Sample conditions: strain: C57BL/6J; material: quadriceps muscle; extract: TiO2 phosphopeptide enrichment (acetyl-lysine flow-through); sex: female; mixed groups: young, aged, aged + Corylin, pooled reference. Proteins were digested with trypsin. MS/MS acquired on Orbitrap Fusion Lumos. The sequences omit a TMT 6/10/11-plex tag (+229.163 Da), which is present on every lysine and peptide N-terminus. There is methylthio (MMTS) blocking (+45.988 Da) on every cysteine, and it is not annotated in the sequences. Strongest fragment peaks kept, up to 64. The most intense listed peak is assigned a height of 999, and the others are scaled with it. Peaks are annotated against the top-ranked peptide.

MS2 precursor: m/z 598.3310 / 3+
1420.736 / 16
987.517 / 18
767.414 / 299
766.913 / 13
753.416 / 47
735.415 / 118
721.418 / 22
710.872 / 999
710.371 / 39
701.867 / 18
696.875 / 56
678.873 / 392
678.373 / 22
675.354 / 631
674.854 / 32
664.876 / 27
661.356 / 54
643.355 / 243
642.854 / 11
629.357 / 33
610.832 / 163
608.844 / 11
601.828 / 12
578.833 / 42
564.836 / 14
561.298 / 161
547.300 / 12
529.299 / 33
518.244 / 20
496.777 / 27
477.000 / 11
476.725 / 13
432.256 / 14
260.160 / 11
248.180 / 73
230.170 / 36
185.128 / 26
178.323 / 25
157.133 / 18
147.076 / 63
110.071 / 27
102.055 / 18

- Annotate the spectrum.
  Imm-E = 102.055; y2 = 147.076; internal-AL-CO = 157.133; internal-AL = 185.128; intact tag = 230.170; y3 = 260.160; b3^2+ = 432.256; b4^2+ = 496.777; b5^2+ = 561.298; b6-H2O^2+ = 601.828; b6^2+ = 610.832; b7^2+ = 675.354; b8-H2O^2+ = 701.867; b8^2+ = 710.872; b9^2+ = 767.414; b8 = 1420.736

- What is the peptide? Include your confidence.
  #1 M(+15.99)KEEEVEALLAG | 99%